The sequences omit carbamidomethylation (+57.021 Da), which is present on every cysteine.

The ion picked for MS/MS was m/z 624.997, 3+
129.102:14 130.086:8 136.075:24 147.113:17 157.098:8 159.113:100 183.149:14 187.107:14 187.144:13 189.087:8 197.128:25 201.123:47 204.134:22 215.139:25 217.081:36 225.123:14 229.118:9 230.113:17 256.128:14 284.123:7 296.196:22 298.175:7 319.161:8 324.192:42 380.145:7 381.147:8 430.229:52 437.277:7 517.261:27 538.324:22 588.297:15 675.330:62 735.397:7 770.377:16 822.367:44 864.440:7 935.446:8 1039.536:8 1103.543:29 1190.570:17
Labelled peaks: 147.113: y1+ +K, 430.229: y4+ +PGE, 517.261: y5+ +S, 588.297: y6+ +A, 675.330: y7+ +S, 822.367: y8+ +M[Oxidation], 935.446: y9+ +I, 1103.543: y11+ +PA, 1190.570: y12+ +S, 129.102: y1-H2O+, 130.086: y1-NH3+, 1039.536: y11-CH4SO+, 864.440: y17-NH3++, 225.123: b2-NH3+, 324.192: b3-NH3+, 437.277: b4-NH3+, 538.324: b5-NH3+, 187.144: internal LT-CO, 197.128: internal LT-H2O, 215.139: internal LT, 230.113: internal TQ, 256.128: internal SPA, 284.123: internal PGE
Candidate sequences:
1. QIVLTQSPAIM[Oxidation]SASPGEK, uncertain, 50%
2. QIVLTQSPALM[Oxidation]SASPGEK, uncertain, 50%
Mass alone cannot separate the I and L versions.
Precursor neutral mass: 1871.969 Da

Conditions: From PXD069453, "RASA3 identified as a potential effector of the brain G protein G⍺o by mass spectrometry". Sample organism: Mus musculus. Sample details: material: whole brain lysate immunoprecipitate; treatment: control IgG IP; extract: gel plug in-gel tryptic digest. The proteins were cleaved with trypsin. The peptides were measured on Q Exactive Plus.